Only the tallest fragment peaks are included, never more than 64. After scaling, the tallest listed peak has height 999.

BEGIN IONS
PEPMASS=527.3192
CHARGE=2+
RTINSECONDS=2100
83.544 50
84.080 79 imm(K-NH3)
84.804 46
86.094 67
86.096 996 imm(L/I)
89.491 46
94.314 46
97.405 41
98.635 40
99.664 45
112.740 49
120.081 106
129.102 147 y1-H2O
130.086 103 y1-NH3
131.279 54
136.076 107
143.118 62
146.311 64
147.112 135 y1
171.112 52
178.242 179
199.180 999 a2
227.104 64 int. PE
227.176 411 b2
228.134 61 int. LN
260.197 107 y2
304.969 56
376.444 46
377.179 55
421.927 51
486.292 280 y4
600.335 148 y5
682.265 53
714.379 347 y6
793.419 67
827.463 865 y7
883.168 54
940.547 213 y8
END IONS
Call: LLLNNPELK
Certainty: 0.80
Alternatives: ILLNNPELK [0.15]
I/L variants: identical fragment masses.
Measured neutral mass: 1052.624 Da

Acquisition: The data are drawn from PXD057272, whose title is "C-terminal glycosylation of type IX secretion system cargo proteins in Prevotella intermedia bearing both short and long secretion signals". The biological source of the sample is Prevotella intermedia ATCC 25611 = DSM 20706. The peptides result from digestion with trypsin. The data come from Orbitrap Fusion Lumos.